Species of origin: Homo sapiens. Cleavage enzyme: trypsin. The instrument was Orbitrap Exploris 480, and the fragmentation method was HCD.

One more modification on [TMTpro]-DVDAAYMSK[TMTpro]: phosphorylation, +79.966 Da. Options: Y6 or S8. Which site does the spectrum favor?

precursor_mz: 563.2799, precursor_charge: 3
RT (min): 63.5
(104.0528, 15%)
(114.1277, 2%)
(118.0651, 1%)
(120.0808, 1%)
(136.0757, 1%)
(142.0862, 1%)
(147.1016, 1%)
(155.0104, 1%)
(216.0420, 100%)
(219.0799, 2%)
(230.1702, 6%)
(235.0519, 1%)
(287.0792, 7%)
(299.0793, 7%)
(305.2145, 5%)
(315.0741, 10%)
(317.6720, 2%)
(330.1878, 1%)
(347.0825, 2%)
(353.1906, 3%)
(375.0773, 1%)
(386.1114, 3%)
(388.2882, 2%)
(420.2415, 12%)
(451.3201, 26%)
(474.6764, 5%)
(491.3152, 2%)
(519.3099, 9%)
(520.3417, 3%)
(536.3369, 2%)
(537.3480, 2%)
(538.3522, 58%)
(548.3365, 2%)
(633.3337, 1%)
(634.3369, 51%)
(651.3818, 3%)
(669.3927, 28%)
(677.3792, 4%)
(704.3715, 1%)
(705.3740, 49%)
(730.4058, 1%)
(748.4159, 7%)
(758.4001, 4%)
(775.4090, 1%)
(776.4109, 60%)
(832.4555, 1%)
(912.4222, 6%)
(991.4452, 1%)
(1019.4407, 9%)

Localized to Y6: [TMTpro]-DVDAAY[Phospho]MSK[TMTpro]. Looking at y2 at 538.3522, y3 at 669.3927 and b6 at 1019.4407, the match is with Y6, not with S8.

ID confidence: 99%
Ions assigned:
mz,ion
216.0420,imm Y(ph)
776.4109,b5
538.3522,y2
634.3369,b3
705.3740,b4
669.3927,y3
451.3201,y1
104.0528,imm M
420.2415,b1
315.0741,internal-AY[Phospho]
519.3099,b2
1019.4407,b6
287.0792,internal-AY[Phospho]-CO
748.4159,a5
912.4222,y4
305.2145,cleaved tag
677.3792,a4
758.4001,b5-H2O
520.3417,y2-H2O
651.3818,y3-H2O
386.1114,internal-AAY[Phospho]
219.0799,internal-MS
347.0825,internal-Y[Phospho]M-CO
491.3152,a2
136.0757,imm Y
375.0773,internal-Y[Phospho]M
991.4452,a6